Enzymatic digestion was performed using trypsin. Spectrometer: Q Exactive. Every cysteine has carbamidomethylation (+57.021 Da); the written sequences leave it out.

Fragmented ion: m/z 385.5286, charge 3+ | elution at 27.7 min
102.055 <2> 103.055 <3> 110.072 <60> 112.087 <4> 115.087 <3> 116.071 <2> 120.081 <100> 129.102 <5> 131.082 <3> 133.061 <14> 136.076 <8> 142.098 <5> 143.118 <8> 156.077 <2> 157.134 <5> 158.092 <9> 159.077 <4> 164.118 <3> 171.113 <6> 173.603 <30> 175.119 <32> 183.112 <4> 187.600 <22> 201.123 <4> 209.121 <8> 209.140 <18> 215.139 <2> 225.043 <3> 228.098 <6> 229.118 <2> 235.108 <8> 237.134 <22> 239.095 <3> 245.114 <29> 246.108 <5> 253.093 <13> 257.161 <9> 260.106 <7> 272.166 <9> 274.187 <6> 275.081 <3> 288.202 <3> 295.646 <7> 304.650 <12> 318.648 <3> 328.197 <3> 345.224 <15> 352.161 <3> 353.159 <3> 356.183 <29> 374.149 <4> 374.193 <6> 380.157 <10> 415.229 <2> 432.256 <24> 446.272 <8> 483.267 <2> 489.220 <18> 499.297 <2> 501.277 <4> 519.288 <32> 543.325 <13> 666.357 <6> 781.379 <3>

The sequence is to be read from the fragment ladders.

The precursor, m/z 385.5286 with charge state 3+, has neutral mass 1153.564 Da.

y ions in order from the C-terminus, measured from water plus a proton (19.018):
y1 175.119: +156.101 = R
y2 274.187: +99.068 = V
y3 345.224: +71.037 = A
y4 432.256: +87.032 = S
y5 519.288: +87.032 = S
y6 666.357: +147.069 = F
y7 781.379: +115.022 = D
Step from the final y ion to the whole peptide (MH+): 373.19 = a gap, not read here

The b ladder begins at 1.007 (a proton) and is read from the N-terminus:
b2 237.134: +236.127 = tentatively H + V, order unknown
b3 374.193: +137.059 = H
b4 489.220: +115.027 = D

Result: [gap 236.127]HDFSSAVR, incomplete where a mass is shown.

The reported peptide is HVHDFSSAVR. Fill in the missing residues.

HV weighs 236.127, for the gap of 236.127.
Calculated mass 1153.563 Da; observed 1153.564 Da.

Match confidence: confident, 99%
Peak labels:
mz,ion
110.07,Imm-H
112.09,Imm-R-17
120.08,Imm-F
131.08,int SA-28
143.12,int AV-28
158.09,y1-17
159.08,int SA
171.11,int AV
175.12,y1
187.60,b3(2+)
209.14,a2
228.10,int SSA-18
235.11,int FS
237.13,b2
245.11,b4(2+)
246.11,int SSA
253.09,int HD
257.16,y2-17
274.19,y2
318.65,b5(2+)
328.20,y3-17
345.22,y3
352.16,int VHD
353.16,b6-18(2+)
356.18,b3-18
374.19,b3
415.23,y4-17
432.26,y4
489.22,b4
501.28,y5-18
519.29,y5
666.36,y6
781.38,y7